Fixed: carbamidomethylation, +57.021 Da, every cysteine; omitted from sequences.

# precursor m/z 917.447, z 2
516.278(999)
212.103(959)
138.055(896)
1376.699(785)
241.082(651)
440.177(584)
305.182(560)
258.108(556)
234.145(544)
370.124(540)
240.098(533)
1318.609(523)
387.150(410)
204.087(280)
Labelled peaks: 234.145: y(2) +SK, 305.182: y(3) +A, 516.278: y(5) +PN, 1376.699: y(13), 258.108: b(2) +QE, 387.150: b(3) +E, 1318.609: b(12), 240.098: b(2)-H2O, 241.082: b(2)-NH3, 370.124: b(3)-NH3, 440.177: b(4)-H2O, 212.103: int. NP
Candidate peptides:
1. QEEAPGHRPTTNPNASK [90%]
PTMs: none
Formula: C75H120N26O28
Theoretical neutral mass: 1832.8765 Da
Share of listed intensity explained: 87%
Bond coverage: 6 of 16
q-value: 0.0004
From protein: Cysteine and glycine-rich protein 1 (CSRP1, A0A9L0SM87)
Protein positions: 119-135
Organism: Equus caballus
Measured neutral mass: 1832.879 Da
Residues the ladder does not order: Q1-E2, P5-N12, P13-N14, S16-K17

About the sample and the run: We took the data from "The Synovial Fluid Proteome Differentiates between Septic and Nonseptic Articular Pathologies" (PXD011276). The material is from Equus caballus. Sample details: material: synovial fluid; health: osteoarthritis; extract: ProteoMiner low-abundance protein enrichment, on-bead tryptic digest. Cleaved with trypsin. The measurements were made on Q Exactive.